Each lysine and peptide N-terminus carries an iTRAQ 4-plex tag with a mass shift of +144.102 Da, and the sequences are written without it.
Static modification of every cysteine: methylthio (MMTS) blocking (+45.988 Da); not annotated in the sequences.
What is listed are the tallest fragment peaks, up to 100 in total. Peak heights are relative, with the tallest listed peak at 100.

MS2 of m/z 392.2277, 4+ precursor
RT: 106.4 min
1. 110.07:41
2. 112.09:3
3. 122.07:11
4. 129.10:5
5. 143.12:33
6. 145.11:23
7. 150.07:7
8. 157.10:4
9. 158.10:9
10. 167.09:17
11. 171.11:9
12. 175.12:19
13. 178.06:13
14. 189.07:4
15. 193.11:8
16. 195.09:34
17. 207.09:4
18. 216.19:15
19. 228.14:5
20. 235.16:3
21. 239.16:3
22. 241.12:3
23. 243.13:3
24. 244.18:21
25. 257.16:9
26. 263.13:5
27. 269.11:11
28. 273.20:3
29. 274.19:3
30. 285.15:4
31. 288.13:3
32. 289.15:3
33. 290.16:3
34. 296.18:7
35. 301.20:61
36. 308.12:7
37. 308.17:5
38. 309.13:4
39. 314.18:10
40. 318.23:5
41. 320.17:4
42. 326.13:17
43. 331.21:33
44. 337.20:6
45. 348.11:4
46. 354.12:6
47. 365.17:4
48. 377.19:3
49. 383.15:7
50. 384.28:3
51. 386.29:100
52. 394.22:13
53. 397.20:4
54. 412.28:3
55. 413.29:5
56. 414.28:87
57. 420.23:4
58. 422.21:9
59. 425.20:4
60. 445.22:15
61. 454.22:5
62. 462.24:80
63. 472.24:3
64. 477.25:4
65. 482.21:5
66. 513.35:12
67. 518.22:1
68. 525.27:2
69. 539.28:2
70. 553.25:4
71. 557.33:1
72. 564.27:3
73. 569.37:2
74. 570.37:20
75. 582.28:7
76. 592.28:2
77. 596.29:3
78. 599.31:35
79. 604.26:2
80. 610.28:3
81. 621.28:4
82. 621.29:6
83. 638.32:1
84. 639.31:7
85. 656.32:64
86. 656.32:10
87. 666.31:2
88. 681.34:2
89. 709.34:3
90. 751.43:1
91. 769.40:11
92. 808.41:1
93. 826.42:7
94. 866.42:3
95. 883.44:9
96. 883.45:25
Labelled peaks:
mz,ion
386.29,a3
414.28,b3
462.24,y4
301.20,b2
110.07,imm(H)
599.31,y5
195.09,int GH
331.21,y3
143.12,int GI-CO
883.45,y9
244.18,b1
570.37,b5
175.12,y1
216.19,a1
445.22,y4-NH3
513.35,b4
769.40,y7
656.32,y6
314.18,y3-NH3
257.16,y2-NH3
158.10,y1-NH3
171.11,int GI
383.15,int GHMG
826.42,y8
639.31,y6-NH3
582.28,y5-NH3
866.42,y9-NH3
274.19,y2
273.20,a2
Potential peptides:
  VGIVGLGGLGHMGVR	99%
Matched intensity: 65%
Cleavages seen: 14 of 14

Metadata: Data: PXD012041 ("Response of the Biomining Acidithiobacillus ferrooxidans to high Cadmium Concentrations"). The sample analysed here came from Acidithiobacillus ferrooxidans ATCC 53993. Sample details: strain: ATCC 53993; material: cells; itraq mix: control (114), adapted to 100 mM CdSO4 (115), 60 min shock in 75 mM CdSO4 (116). Enzyme used for proteolysis: trypsin. The mass spectrometer used for acquisition was TripleTOF 5600.